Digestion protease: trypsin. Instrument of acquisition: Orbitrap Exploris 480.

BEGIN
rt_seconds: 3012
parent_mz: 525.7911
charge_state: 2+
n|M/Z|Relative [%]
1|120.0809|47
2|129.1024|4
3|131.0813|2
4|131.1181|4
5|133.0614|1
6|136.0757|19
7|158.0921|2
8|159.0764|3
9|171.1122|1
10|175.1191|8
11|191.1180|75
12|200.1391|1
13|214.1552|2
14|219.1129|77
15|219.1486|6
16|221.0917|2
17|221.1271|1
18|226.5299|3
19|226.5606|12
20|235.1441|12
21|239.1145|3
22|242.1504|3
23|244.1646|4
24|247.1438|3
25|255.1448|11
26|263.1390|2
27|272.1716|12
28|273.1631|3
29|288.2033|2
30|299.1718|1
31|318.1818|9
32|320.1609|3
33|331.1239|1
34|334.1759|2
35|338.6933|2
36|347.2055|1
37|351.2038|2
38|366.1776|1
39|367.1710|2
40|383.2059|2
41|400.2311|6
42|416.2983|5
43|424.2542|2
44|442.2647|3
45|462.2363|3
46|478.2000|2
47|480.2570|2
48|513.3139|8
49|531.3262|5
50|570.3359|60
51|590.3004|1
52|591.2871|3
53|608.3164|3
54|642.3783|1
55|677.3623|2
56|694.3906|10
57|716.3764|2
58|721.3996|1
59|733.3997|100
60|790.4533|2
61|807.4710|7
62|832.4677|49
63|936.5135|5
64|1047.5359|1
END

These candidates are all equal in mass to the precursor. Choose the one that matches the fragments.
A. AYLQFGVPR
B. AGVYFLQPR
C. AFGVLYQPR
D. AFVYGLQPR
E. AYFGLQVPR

Chosen: D (AFVYGLQPR). Match counts for b and y ions: 2 for A, 4 for B, 6 for C, 9 for D and 2 for E.

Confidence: firm, 99%
Annotation:
m/z 175.1191: y1
m/z 272.1716: y2
m/z 400.2311: y3
m/z 513.3139: y4
m/z 570.3359: y5
m/z 733.3997: y6
m/z 832.4677: y7
m/z 219.1129: b2
m/z 318.1818: b3
m/z 158.0921: y1-NH3
m/z 255.1448: y2-NH3
m/z 383.2059: y3-NH3
m/z 716.3764: y6-NH3
m/z 191.1180: a2
m/z 171.1122: internal GL
m/z 214.1552: internal LQ-CO
m/z 219.1486: internal FV-CO
m/z 221.0917: internal YG
m/z 235.1441: internal VY-CO
m/z 242.1504: internal LQ
m/z 247.1438: internal FV
m/z 263.1390: internal VY
m/z 299.1718: internal GLQ
m/z 320.1609: internal VYG
m/z 334.1759: internal YGL
m/z 462.2363: internal YGLQ
m/z 120.0809: immonium F
m/z 136.0757: immonium Y